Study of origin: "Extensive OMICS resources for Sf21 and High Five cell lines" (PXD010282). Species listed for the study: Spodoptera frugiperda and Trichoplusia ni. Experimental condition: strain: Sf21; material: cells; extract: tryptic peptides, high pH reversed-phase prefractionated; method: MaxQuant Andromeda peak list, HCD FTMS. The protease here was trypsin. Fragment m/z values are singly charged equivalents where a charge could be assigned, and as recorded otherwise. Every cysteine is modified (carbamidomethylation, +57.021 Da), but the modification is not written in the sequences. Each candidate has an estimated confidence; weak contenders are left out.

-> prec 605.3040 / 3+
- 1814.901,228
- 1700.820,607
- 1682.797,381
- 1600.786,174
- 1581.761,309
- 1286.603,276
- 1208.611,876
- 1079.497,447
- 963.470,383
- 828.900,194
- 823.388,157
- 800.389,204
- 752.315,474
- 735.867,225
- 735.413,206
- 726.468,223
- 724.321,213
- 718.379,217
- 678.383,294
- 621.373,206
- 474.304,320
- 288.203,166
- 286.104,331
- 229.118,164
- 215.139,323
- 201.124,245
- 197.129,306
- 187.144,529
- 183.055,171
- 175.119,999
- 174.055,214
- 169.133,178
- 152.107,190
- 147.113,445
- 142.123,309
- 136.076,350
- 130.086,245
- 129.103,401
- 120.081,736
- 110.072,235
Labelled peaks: 175.119 y1, 120.081 imm F, 963.470 b9, 136.076 imm Y, 201.124 b2, 718.379 y6-H2O, 621.373 y5, 288.203 y2
Sequences that fit:
- VTTSQFEGLDDLYGLR | moderate
- LTSTVILDGWHDDVDK | very weak
More than one peptide fits the precursor and some of the fragments.